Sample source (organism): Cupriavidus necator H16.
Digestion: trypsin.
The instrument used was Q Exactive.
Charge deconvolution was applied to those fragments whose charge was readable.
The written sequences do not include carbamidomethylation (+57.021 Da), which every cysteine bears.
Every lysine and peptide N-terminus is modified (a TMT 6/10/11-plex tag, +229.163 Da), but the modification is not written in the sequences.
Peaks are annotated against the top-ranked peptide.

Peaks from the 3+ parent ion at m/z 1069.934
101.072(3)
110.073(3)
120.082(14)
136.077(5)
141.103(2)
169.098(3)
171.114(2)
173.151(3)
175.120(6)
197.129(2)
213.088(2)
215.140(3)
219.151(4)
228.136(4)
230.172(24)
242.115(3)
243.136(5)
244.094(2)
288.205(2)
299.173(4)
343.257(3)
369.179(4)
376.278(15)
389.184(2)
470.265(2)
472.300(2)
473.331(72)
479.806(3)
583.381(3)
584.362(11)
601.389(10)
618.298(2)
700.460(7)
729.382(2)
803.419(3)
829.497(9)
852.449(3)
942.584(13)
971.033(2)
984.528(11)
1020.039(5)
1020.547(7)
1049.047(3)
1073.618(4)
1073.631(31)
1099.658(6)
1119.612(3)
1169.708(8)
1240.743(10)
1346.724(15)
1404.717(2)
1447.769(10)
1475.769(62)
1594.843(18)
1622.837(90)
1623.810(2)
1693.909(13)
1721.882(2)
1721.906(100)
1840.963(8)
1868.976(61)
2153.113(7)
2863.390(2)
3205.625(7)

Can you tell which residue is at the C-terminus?
The residue is lysine (K).

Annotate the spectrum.
- 376.278: y1 +K
- 473.331: y2 +P
- 601.389: y3 +Q
- 700.460: y4 +V
- 829.497: y5 +E
- 942.584: y6 +L
- 1169.708: y9 +GGI
- 1240.743: y10 +A
- 343.257: b1 +I
- 472.300: b2 +E
- 479.806: b4²⁺ +KE
- 1073.618: b5 +D
- 1346.724: b8 +GSE
- 1475.769: b9 +E
- 1622.837: b10 +F
- 1721.906: b11 +V
- 1868.976: b12 +F
- 984.528: b13²⁺ +V
- 1020.039: b14²⁺ +A
- 2153.113: b16 +GG
- 583.381: y3-H2O
- 584.362: y3-NH3
- 729.382: b9-H2O²⁺
- 803.419: b10-NH3²⁺
- 852.449: b11-H2O²⁺
- 1447.769: a9
- 1594.843: a10
- 1693.909: a11
- 171.114: int VA
- 215.140: int LE-CO
- 228.136: int VQ
- 243.136: int LE
- 299.173: int AGGI
- 470.265: int LEVQ
- 101.072: immonium Q
- 120.082: immonium F
- 230.172: whole tag
- 1020.547: b14²⁺ 13C

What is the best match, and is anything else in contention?
IEKEDGSEEFVFVAGGILEVQPK
Est. probability: 99%

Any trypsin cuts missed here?
Missed cleavages: 1; C-terminal to K3.

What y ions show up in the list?
y1, y2, y3, y4, y5, y6, y9 and y10.